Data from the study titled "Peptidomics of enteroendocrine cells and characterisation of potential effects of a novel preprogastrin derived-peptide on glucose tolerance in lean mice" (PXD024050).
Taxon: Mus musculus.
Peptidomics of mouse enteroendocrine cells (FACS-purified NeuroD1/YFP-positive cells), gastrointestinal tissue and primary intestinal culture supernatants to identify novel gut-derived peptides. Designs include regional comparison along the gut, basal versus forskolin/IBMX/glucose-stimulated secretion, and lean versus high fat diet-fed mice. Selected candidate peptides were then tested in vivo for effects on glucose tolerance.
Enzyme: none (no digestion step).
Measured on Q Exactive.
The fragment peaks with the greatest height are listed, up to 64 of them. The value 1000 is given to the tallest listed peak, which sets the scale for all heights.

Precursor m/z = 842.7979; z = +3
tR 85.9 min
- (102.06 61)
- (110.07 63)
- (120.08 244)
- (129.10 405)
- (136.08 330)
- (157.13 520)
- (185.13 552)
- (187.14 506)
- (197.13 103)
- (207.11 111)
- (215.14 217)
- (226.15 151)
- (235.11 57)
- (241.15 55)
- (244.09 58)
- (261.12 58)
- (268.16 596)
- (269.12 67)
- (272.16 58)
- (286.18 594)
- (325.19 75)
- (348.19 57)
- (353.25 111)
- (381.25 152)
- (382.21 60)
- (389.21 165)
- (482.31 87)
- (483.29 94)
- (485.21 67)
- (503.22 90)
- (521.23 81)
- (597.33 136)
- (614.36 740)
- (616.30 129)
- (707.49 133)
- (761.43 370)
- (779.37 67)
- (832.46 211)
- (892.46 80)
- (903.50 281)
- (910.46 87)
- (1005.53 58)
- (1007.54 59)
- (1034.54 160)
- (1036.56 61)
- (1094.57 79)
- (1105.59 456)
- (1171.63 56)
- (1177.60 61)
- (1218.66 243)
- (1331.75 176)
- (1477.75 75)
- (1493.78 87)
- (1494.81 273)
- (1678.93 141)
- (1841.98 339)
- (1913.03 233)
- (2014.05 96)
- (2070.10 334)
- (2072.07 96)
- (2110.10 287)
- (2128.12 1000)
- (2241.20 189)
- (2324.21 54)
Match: ALTLGGTAYAIYLLAMAAFPKKQN (0.99)
Calculated monoisotopic mass: 2525.3716 Da | Precursor error: +0.1 ppm | Intensity explained: 74% | Observed mass: 2525.372 Da | Residues the ladder does not order: A1-L2, T7-A8, A10-I11, P20-K21, Q23-N24
Peak assignments:
261.12,y2
389.21,y3
761.43,y6
832.46,y7
903.50,y8
1034.54,y9
1105.59,y10
1218.66,y11
1331.75,y12
1494.81,y13
1678.93,y15
1841.98,y16
2014.05,y18
1007.54,y18++
2128.12,y20
2241.20,y21
1171.63,y22++
185.13,b2
286.18,b3
1913.03,b19
244.09,y2-NH3
597.33,y5-NH3
2110.10,y20-H2O
2324.21,y22-H2O
268.16,b3-H2O
381.25,b4-H2O
157.13,a2
187.14,int LT-CO
197.13,int LT-H2O
207.11,int AY-CO
215.14,int LT
226.15,int PK
235.11,int AY
272.16,int TLG
348.19,int YAI
482.31,int PKKQ
120.08,F immonium
136.08,Y immonium